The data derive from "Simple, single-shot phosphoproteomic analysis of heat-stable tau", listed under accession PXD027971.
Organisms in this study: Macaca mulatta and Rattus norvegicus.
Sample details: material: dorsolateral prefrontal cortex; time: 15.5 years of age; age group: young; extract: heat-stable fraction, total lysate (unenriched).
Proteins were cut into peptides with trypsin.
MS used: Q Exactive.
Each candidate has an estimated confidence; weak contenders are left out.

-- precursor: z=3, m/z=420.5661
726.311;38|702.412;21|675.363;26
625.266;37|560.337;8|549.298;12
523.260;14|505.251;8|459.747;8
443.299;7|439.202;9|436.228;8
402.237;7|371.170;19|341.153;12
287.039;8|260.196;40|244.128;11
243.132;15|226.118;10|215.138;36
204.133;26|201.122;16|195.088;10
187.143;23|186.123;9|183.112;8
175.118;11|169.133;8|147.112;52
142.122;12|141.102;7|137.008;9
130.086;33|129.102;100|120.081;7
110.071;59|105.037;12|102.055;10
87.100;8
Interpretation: IEVDKN[Deamidated]GKDIK (tentative) or IEVDKN[Deamidated]GKDLK (tentative)
Mass alone cannot separate the I and L versions.
Precursor neutral mass: 1258.676 Da
Assignments (top candidate):
726.311;38 <?>|702.412;21 <?>|675.363;26 <y6+>
625.266;37 <?>|560.337;8 <y5+>|549.298;12 <?>
523.260;14 <?>|505.251;8 <?>|459.747;8 <y8++>
443.299;7 <?>|439.202;9 <?>|436.228;8 <?>
402.237;7 <y7++>|371.170;19 <?>|341.153;12 <?>
287.039;8 <?>|260.196;40 <y2+>|244.128;11 <?>
243.132;15 <b2+>|226.118;10 <?>|215.138;36 <a2+>
204.133;26 <?>|201.122;16 <?>|195.088;10 <?>
187.143;23 <?>|186.123;9 <?>|183.112;8 <?>
175.118;11 <?>|169.133;8 <?>|147.112;52 <y1+>
142.122;12 <?>|141.102;7 <?>|137.008;9 <?>
130.086;33 <y1-NH3+>|129.102;100 <y1-H2O+>|120.081;7 <?>
110.071;59 <?>|105.037;12 <?>|102.055;10 <Imm-E>
87.100;8 <?>